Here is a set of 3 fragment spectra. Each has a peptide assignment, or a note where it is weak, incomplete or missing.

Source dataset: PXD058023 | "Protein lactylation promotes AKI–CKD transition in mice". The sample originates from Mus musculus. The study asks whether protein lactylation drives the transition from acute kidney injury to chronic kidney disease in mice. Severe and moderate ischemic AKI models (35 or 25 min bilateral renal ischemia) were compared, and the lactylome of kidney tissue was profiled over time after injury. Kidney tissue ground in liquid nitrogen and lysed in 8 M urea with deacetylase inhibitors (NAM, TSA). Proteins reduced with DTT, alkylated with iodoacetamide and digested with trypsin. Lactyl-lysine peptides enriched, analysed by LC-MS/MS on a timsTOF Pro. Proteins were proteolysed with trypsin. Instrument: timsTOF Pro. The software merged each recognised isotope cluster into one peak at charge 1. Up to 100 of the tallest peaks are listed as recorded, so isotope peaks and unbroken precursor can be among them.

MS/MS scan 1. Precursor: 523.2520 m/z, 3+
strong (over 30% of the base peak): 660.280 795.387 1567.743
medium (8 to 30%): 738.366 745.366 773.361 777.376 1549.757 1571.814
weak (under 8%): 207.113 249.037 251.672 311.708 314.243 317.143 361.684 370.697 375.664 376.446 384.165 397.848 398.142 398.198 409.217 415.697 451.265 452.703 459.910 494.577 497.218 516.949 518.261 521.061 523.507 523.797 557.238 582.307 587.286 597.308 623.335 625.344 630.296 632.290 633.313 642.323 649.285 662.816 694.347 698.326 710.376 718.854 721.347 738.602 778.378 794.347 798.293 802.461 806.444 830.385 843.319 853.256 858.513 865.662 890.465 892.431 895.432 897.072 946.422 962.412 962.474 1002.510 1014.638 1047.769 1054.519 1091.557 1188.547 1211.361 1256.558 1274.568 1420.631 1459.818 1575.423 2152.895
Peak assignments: 623.335 is y4, 738.366 is y5 +D, 795.387 is y6 +G, 398.198 is y6^2, 718.854 is y11^2, 497.218 is b4, 660.280 is b5 +Y, 773.361 is b6 +I, 830.385 is b7 +G, 415.697 is b7^2, 1274.568 is b10 +DK[hydroxyisobutyryl]D, 721.347 is y5-NH3, 777.376 is y6-H2O, 890.465 is y7-H2O, 1054.519 is y8-NH3, 1256.558 is b10-H2O, 745.366 is a6, 1567.743 is precursor, 778.378 is y6-H2O+i
Best match: MLHDYIGDK[hydroxyisobutyryl]DFK
Estimated probability: 0.85

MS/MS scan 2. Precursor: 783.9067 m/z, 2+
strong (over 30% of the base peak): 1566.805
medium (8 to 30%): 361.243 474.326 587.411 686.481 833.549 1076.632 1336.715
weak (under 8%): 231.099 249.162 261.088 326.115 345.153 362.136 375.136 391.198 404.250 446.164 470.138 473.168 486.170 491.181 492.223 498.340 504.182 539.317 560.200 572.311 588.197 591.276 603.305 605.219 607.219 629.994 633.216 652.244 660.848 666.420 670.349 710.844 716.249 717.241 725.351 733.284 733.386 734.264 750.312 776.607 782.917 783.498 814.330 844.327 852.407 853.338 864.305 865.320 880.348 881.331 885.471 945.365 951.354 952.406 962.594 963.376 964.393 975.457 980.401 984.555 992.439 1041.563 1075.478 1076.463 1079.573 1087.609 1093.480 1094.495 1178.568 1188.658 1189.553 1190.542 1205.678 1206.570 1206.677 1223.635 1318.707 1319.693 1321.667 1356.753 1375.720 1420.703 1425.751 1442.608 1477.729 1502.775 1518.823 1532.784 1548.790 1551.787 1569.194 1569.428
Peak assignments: 361.243 is y2 +K[hydroxyisobutyryl]K, 474.326 is y3 +I, 587.411 is y4 +L, 686.481 is y5 +V, 833.549 is y6 +F, 962.594 is y7 +E, 1076.632 is y8 +N, 1205.678 is y9 +E, 1336.715 is y10 +M, 733.386 is y11^2 +E, 231.099 is b2 +TE, 362.136 is b3 +M, 491.181 is b4 +E, 605.219 is b5 +N, 734.264 is b6 +E, 881.331 is b7 +F, 980.401 is b8 +V, 1093.480 is b9 +L, 1206.570 is b10 +I, 1420.703 is b11 +K[hydroxyisobutyryl], 710.844 is b11^2, 1188.658 is y9-NH3, 1318.707 is y10-H2O, 1319.693 is y10-NH3, 473.168 is b4-H2O, 588.197 is b5-NH3, 716.249 is b6-H2O, 717.241 is b6-NH3, 864.305 is b7-NH3, 963.376 is b8-NH3, 1075.478 is b9-H2O, 1076.463 is b9-NH3, 1189.553 is b10-NH3, 853.338 is a7, 952.406 is a8, 1178.568 is a10, 1566.805 is precursor, 261.088 is internal-EM, 1206.677 is y9+i
Best match: TEMENEFVLIK[hydroxyisobutyryl]K
Estimated probability: 0.90

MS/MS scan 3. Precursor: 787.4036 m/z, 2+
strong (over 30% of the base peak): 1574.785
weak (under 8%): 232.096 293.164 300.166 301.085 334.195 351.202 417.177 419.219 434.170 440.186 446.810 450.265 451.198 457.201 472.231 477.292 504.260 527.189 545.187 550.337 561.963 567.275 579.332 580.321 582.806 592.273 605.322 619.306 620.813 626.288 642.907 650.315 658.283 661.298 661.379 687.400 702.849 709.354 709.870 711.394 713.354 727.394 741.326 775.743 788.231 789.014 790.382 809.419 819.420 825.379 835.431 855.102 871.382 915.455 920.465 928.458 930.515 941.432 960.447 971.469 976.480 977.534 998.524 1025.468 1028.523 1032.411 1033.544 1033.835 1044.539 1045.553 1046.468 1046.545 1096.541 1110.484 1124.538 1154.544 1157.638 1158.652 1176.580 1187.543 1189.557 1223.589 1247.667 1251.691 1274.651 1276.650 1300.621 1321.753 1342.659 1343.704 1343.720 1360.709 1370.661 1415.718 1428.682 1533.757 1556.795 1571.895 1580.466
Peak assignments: 351.202 is y3 +FGK, 450.265 is y4 +V, 1044.539 is y9, 1157.638 is y10 +L, 1343.704 is y11 +W, 417.177 is b3 +TEW, 1025.468 is b8, 1124.538 is b9 +V, 1223.589 is b10 +V, 1370.661 is b11 +F, 871.382 is b7-NH3, 1096.541 is a9
Best match: TEWLDGK[Carboxymethyl]HVVFGK
Estimated probability: 0.35